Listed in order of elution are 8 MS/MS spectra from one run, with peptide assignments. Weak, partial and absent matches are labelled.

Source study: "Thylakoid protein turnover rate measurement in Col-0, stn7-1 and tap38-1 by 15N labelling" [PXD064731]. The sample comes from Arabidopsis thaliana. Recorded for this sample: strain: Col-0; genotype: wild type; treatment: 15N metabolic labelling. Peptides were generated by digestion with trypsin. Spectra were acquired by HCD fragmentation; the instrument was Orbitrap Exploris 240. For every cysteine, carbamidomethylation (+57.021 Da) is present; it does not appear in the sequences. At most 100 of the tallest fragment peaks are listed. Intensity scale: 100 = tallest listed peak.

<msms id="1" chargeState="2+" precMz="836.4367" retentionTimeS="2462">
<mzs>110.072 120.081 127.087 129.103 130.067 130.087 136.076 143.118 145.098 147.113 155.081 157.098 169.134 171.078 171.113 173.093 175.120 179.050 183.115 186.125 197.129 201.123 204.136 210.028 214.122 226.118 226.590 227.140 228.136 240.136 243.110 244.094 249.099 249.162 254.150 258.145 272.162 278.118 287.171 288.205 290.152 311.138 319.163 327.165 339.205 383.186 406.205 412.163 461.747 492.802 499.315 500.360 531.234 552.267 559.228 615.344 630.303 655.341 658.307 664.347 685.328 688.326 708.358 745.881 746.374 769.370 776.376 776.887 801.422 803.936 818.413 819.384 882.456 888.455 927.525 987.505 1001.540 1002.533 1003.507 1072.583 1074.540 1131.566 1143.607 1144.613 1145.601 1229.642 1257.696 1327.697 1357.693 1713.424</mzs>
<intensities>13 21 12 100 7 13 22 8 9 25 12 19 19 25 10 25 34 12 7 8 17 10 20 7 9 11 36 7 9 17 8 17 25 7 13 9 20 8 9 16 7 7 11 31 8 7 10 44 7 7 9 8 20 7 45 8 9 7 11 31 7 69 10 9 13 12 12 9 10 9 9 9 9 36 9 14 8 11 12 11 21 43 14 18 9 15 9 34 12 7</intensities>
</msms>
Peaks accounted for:
y1+ 147.113
y2+ 204.136
y3+ 319.163
y7+ 688.326
y8+ 801.422
y9+ 888.455
y10+ 987.505
y11+ 1074.540
y12+ 1131.566
y14+ 1327.697
y14++ 664.347
b2+ 157.098
b3+ 258.145
y1-NH3+ 130.087
y2-H2O+ 186.125
y14-H2O++ 655.341
b3-H2O+ 240.136
b4-H2O+ 327.165
a2+ 129.103
internal-PVG 254.150
What it could be:
1. GVTSPVGSVSLPNASN[+0.9840]GK: 0.98
Mods: deamidation on N16; Precursor error: +6.8 ppm; Bond coverage: 12 of 17; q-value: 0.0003; Protein: Protein CLMP1 (CLMP1, O48802); Protein's organism: Arabidopsis thaliana; Order not fixed by the main ion series: G1-V2, P5-V6, P12-S15

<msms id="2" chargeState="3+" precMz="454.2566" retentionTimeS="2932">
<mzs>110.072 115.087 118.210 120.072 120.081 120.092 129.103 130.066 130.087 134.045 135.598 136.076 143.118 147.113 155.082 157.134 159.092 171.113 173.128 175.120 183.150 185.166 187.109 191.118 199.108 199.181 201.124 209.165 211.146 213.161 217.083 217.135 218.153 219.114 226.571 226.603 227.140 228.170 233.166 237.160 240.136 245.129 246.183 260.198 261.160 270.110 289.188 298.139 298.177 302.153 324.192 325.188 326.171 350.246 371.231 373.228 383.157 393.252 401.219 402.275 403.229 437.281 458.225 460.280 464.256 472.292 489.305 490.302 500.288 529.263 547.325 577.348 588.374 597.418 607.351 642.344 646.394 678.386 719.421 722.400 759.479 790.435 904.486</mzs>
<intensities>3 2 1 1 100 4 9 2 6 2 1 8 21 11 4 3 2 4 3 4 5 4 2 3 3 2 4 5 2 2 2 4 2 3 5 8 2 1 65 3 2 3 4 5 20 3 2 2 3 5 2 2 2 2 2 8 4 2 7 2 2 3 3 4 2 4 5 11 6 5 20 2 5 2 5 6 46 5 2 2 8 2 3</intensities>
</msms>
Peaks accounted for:
y1+ 147.113
y2+ 218.153
y3+ 289.188
y4+ 402.275
y5+ 489.305
y6+ 588.374
y7+ 719.421
b5+ 529.263
b6+ 642.344
y1-H2O+ 129.103
y1-NH3+ 130.087
y2-NH3+ 201.124
b4-NH3++ 199.108
What it could be:
1. KGIDDIMVSLAAK: 0.90
Mods: none; Precursor error: +3.5 ppm; Bond coverage: 8 of 12; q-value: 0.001; Peptide ends: one end was not made by the enzyme; Order not fixed by the main ion series: K1-D5

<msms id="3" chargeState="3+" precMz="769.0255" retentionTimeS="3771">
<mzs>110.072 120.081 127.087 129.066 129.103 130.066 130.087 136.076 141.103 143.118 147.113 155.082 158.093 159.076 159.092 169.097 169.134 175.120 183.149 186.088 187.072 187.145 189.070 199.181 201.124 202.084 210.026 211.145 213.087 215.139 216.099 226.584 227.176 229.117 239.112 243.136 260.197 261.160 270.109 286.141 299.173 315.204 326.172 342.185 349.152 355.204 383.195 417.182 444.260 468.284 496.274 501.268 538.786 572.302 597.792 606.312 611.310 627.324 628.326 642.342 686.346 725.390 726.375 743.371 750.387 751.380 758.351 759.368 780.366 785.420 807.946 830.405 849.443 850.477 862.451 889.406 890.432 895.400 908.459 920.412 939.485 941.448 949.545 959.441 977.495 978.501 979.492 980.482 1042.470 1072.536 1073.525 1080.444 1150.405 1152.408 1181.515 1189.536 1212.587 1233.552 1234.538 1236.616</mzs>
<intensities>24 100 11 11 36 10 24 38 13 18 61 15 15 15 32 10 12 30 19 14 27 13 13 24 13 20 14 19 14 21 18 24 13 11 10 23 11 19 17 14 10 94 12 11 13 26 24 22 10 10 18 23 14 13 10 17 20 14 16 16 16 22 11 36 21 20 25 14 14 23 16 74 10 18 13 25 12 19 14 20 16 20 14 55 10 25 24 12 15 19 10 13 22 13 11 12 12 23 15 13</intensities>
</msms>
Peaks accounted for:
y1+ 147.113
y3+ 315.204
y5+ 501.268
y6+ 572.302
y7+ 686.346
y8+ 743.371
y9+ 830.405
y10+ 959.441
y11+ 1072.536
b2+ 189.070
b4+ 417.182
b6+ 627.324
b7+ 758.351
b8+ 889.406
b12+ 1233.552
y1-H2O+ 129.103
y1-NH3+ 130.087
y2-NH3+ 201.124
y10-H2O+ 941.448
internal-SAG 216.099
internal-GIN[+0.9840] 286.141
internal-IN[+0.9840]P 326.172
internal-PIM 342.185
internal-GIN[+0.9840]P 383.195
What it could be:
1. MGIN[+0.9840]PIMMSAGELESGNAGEPAK: 0.98
Mods: deamidation on N4; Precursor error: +4.8 ppm; Bond coverage: 14 of 22; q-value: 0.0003; Order not fixed by the main ion series: M1-G2, I3-N4, P5-I6, S9-E12, G19-E20, P21-A22

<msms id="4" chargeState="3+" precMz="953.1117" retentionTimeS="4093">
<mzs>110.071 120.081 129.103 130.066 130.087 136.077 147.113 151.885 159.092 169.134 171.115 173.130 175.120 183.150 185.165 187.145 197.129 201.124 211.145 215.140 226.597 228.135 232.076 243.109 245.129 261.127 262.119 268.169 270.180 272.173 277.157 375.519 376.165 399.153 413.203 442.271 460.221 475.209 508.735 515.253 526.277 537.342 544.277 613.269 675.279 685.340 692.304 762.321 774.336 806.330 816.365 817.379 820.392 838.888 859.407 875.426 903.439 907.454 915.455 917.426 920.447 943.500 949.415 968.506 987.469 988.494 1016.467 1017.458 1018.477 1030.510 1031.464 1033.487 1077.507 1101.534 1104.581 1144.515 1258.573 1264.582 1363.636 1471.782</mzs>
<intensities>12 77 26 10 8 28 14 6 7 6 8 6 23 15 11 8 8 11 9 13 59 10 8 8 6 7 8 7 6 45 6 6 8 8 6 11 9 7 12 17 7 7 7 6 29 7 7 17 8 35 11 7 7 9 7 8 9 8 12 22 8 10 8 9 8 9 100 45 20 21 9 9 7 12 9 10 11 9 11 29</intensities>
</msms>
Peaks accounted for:
y1+ 175.120
y2+ 272.173
y5+ 515.253
y6+ 675.279
y7+ 806.330
y9+ 1016.467
y9++ 508.735
y10+ 1144.515
y11+ 1258.573
y15++ 817.379
b2+ 215.140
b4+ 442.271
y17-H2O++ 917.426
b2-H2O+ 197.129
b9-H2O+ 987.469
a2+ 187.145
internal-VA 171.115
internal-PI-CO 183.150
internal-PI 211.145
internal-LN 228.135
internal-NQ 243.109
internal-FN 262.119
internal-FNGG 376.165
Imm-F 120.081
Imm-Y 136.077
What it could be:
1. LTLNEDYGVAFNGGFNQPIMCGGEPR with an M+1 precursor: 0.60
2. LTLNEDYGVAFN[+0.9840]GGFNQPIMCGGEPR: 0.25
3. LTLN[+0.9840]EDYGVAFNGGFNQPIMCGGEPR: 0.05
The 1 Da shift has two readings: isotope or deamidation.

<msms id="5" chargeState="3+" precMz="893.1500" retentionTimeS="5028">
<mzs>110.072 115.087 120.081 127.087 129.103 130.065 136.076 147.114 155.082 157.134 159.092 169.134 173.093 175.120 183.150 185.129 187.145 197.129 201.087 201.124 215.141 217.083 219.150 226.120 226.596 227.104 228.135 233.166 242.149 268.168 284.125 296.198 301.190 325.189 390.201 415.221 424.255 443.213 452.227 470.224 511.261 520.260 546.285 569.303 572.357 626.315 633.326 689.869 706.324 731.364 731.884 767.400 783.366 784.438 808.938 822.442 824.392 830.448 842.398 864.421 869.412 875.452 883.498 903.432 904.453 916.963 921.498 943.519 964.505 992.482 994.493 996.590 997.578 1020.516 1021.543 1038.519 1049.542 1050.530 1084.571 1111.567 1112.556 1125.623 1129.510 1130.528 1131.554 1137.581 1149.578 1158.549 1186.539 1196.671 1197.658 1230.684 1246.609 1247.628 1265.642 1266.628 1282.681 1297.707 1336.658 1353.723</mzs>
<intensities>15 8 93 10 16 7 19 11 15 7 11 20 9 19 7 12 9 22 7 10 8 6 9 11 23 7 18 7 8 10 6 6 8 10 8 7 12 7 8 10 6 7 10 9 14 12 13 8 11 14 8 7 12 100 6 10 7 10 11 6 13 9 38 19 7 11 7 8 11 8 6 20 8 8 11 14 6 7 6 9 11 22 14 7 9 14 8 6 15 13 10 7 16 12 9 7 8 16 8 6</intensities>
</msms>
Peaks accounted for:
y1+ 175.120
y5+ 572.357
y7+ 784.438
y8+ 883.498
y9+ 996.590
y10+ 1125.623
y11+ 1196.671
y12+ 1297.707
b2+ 217.083
b8+ 842.398
b9++ 470.224
b10+ 1038.519
b11+ 1137.581
b11++ 569.303
b12+ 1265.642
b12++ 633.326
b13++ 689.869
y7-NH3+ 767.400
b8-H2O+ 824.392
b10-H2O+ 1020.516
b12-H2O+ 1247.628
b14-NH3++ 731.884
internal-PVV 296.198
internal-ITAE 415.221
internal-PVVQ 424.255
internal-PKDGDL 626.315
What it could be:
1. ESPKDGDLPVVQITAELVPDIVGQR with an M+2 precursor: 0.99
Mods: none; Bond coverage: 14 of 24; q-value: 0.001; Order not fixed by the main ion series: E1-S2, P3-L8, P19-D20, I21-Q24

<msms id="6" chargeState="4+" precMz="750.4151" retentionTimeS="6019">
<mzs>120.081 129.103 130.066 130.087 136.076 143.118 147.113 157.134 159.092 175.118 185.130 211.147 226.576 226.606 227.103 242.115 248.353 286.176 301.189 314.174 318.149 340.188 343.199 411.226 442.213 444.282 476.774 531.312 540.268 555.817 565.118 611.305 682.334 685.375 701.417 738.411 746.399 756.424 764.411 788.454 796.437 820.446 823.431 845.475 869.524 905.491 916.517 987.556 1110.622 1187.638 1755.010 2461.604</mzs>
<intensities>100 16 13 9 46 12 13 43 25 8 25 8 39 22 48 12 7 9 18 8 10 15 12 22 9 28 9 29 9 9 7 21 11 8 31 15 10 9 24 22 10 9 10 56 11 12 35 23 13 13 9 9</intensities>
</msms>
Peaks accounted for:
y1+ 147.113
y4+ 444.282
y5+ 531.312
y7+ 701.417
y8+ 788.454
y9+ 845.475
y10+ 916.517
y11+ 987.556
y13+ 1187.638
y17++ 820.446
b2+ 185.130
b3+ 286.176
b4+ 343.199
b8+ 685.375
b9+ 756.424
b10+ 869.524
y1-H2O+ 129.103
y1-NH3+ 130.087
b9-H2O+ 738.411
b13-H2O+ 1110.622
a2+ 157.134
internal-IP 211.147
internal-PE 227.103
internal-EIA 314.174
internal-SMV 318.149
internal-IPE 340.188
internal-PEIA 411.226
internal-PEIAE 540.268
internal-PEIAEA 611.305
What it could be:
1. ALTGISAAALTASMVIPEIAEAAGSGISPSLK with an M+1 precursor: 0.99
Mods: none; Bond coverage: 16 of 31; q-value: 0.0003; Order not fixed by the main ion series: A1-L2, I5-A8, T11-V15, I16-I19, A20-E21, G26-I27, P29-L31

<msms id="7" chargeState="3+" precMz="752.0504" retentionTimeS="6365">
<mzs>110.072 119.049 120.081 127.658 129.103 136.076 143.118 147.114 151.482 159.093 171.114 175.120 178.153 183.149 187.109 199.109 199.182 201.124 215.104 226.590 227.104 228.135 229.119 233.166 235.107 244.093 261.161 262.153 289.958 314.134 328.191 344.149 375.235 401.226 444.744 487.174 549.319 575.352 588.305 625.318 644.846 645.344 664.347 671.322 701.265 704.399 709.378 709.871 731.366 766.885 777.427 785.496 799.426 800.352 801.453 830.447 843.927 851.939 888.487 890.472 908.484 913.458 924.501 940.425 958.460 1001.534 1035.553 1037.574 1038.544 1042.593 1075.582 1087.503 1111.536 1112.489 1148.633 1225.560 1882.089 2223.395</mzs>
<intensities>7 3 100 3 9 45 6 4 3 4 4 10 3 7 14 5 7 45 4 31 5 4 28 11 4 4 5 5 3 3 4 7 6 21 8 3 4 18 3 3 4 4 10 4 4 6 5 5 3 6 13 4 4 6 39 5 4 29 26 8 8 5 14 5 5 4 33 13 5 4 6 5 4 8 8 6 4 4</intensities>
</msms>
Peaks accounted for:
y1+ 175.120
y2+ 262.153
y3+ 375.235
y5+ 575.352
y6+ 704.399
y7+ 801.453
y7++ 401.226
y8+ 888.487
y8++ 444.744
y9+ 1035.553
y10+ 1148.633
b2+ 229.119
b6+ 671.322
b7+ 800.352
b9-H2O+ 940.425
b10-H2O+ 1087.503
a2+ 201.124
internal-DV-CO 187.109
internal-PE-CO 199.109
internal-DV 215.104
internal-PE 227.104
internal-FL-CO 233.166
internal-FS 235.107
internal-FL 261.161
internal-SPE 314.134
internal-LDD 344.149
Imm-F 120.081
What it could be:
1. DLLDDVEGTFLFSPESLLSR with an M+1 precursor: 0.99
Mods: none; Bond coverage: 12 of 19; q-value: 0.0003; Order not fixed by the main ion series: D1-L2, L3-V6, G8-F10, S16-L17

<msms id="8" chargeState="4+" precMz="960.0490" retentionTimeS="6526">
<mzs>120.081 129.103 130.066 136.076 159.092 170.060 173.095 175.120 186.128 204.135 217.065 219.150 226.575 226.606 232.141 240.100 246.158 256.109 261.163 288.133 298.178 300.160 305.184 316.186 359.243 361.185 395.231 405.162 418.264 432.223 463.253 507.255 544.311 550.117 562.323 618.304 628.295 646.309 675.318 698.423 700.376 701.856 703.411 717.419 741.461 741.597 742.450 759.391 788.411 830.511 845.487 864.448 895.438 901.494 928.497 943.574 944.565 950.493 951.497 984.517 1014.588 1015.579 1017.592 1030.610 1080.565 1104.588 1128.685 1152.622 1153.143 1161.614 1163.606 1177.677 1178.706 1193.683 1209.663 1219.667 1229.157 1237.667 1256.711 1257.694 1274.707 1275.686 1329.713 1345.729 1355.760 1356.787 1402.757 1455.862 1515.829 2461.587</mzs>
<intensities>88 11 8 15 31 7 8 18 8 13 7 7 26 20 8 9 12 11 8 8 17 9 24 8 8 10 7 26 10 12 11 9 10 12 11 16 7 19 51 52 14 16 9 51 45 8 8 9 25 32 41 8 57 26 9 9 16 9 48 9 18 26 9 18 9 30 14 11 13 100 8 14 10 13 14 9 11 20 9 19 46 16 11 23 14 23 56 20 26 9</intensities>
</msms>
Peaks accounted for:
y2+ 204.135
y3+ 305.184
y4+ 418.264
y7+ 717.419
y8+ 830.511
y9+ 943.574
y10+ 1030.610
y11+ 1177.677
b21++ 1152.622
b23++ 1237.667
b25++ 1329.713
y1-H2O+ 129.103
y7-NH3+ 700.376
y26-H2O++ 1356.787
b2-H2O+ 240.100
b5-H2O+ 507.255
b23-NH3++ 1229.157
Imm-F 120.081
What it could be:
1. EQGPLFGFTKANELFVGRLAQLGIAFSLIGEIITGK with an M+2 precursor: 0.90
Mods: none; Bond coverage: 10 of 35; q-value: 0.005; Order not fixed by the main ion series: E1-Q21, L22-G23, I24-A25, G30-I32, G35-K36